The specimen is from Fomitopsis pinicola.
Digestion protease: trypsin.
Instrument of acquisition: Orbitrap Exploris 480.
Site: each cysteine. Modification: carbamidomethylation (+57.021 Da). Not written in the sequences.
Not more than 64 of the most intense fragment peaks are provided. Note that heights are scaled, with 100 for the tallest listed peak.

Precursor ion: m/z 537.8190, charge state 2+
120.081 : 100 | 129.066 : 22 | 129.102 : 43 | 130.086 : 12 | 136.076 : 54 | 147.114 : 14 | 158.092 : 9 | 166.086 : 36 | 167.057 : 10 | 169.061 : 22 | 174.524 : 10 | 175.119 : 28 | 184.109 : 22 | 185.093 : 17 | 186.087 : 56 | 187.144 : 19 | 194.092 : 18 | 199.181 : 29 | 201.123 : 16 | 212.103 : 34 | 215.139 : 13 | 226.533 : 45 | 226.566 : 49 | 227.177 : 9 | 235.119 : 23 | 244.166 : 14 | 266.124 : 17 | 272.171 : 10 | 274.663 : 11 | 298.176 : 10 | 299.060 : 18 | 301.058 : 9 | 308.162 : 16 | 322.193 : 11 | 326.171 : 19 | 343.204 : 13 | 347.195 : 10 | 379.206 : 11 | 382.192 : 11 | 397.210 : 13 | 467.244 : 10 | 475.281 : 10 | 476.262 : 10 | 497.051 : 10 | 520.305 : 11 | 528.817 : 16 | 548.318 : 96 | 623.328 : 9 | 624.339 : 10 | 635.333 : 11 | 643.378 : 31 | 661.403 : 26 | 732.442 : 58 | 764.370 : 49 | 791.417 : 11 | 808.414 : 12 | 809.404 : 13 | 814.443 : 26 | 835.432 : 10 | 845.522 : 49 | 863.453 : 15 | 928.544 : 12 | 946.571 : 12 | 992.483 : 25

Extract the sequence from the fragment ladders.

With a charge of 2+, the precursor at m/z 537.8190 amounts to 1073.623 Da as a neutral molecule.

y series from the C-terminal end, starting value H2O + H+ (19.018):
y1 175.119: +156.101 = R
y 548.318: +373.199 = unidentified residues
y 661.403: +113.085 = L/I
y 732.442: +71.039 = A
y 845.522: +113.080 = L/I
y 946.571: +101.049 = T
How far from the last y ion to MH+? 128.06 = Q

That gives QTLAL[373.199 Da]R; these steps do not settle the rest. L is written for L/I.

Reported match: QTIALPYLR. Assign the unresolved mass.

- PYL: calculated 373.200, observed 373.199
Its calculated mass is 1073.623 Da, and the precursor gives 1073.623.

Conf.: 0.99
Matched peaks: y(1) (175.119), y(4) (548.318), y(4)++ (274.663), y(5) (661.403), y(6) (732.442), y(7) (845.522), y(8) (946.571), y(1)-NH3 (158.092), b(2)-H2O (212.103), b(3)-NH3 (326.171), b(4)-NH3 (397.210), prec-H2O++ (528.817), imm Y (136.076)